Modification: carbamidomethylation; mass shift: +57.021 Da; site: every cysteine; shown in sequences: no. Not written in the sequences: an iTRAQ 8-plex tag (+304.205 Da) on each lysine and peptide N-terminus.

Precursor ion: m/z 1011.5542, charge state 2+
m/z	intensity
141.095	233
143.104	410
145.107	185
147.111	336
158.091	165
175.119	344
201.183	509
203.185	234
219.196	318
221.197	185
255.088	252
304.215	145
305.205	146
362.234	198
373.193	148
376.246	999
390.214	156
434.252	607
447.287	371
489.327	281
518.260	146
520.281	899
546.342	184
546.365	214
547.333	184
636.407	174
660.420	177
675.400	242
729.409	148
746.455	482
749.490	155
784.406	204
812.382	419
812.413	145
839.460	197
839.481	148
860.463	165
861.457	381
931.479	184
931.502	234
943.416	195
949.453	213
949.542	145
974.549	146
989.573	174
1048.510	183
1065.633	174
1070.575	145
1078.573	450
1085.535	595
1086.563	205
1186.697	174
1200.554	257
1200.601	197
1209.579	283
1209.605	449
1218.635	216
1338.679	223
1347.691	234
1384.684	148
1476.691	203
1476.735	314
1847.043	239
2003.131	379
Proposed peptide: GVTYNIIVEALQNQR (fairly confident)
Theoretical neutral mass: 2021.1212 Da | Precursor error: -13.5 ppm | Bonds covered: 6 of 14 | Protein match: Fibronectin (Fn1, P11276) | Organism: Mus musculus
Annotated peaks:
- 175.119: y1
- 729.409: y6
- 1070.575: y9
- 362.234: b1
- 839.460: b5
- 1065.633: b7
- 158.091: y1-NH3

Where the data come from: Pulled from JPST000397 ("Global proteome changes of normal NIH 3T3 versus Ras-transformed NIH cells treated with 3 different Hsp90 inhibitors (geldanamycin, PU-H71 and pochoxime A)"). organism=Mus musculus. Experimental condition: material: cultured fibroblast cells; time: 24 h treatment; medium: DMEM with 10% fetal bovine serum; mixed in run: normal NIH-3T3 and Ras-transformed NIH-3T3 cells treated with vehicle (DMSO), geldanamycin, PU-H71 or pochoxime A. Proteins were digested with trypsin. The instrument used was TripleTOF 5600.